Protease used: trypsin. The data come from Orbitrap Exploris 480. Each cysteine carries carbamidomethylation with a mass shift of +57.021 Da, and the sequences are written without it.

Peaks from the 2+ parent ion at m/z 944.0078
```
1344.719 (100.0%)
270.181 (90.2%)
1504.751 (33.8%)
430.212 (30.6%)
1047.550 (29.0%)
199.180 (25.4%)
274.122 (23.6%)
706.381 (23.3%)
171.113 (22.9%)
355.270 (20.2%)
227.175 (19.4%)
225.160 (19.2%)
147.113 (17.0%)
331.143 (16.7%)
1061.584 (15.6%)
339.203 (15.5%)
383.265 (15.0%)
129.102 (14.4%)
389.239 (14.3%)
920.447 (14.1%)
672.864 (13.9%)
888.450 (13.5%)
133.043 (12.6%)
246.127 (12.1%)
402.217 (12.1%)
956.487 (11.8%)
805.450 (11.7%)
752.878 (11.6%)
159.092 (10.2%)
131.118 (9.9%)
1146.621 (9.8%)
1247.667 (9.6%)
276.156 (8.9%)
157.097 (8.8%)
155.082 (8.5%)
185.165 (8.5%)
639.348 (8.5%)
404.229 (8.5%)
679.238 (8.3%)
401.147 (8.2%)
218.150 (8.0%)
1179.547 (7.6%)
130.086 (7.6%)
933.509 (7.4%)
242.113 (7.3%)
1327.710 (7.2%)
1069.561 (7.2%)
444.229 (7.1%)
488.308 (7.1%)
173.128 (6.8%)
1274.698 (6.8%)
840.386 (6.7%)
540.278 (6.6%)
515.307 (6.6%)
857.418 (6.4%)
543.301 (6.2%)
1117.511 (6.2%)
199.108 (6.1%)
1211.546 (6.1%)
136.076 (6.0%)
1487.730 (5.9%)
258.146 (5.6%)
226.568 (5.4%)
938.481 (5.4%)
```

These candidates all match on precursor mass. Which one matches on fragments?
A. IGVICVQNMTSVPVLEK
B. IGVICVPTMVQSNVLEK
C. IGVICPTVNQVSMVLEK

C, peptide IGVICPTVNQVSMVLEK. b and y ions matched in the spectrum: 12 for A, 13 for B and 18 for C.

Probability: 0.99
Fragment assignments: y1-H2O at 129.10 | y1-NH3 at 130.09 | Imm-C(cam) at 133.04 | y1 at 147.11 | internal GV at 157.10 | b2 at 171.11 | internal PT at 199.11 | internal IC-CO at 246.13 | y2-H2O at 258.15 | b3 at 270.18 | internal IC at 274.12 | y2 at 276.16 | a4 at 355.27 | b4 at 383.27 | y3 at 389.24 | internal GVIC at 430.21 | y4 at 488.31 | internal PTVNQ at 540.28 | b5 at 543.30 | internal PTVNQV at 639.35 | y12^2 at 672.86 | y6 at 706.38 | y13^2 at 752.88 | y7 at 805.45 | y8 at 933.51 | y9 at 1047.55 | y10 at 1146.62 | y11 at 1247.67 | y12 at 1344.72 | y13-NH3 at 1487.73 | y13 at 1504.75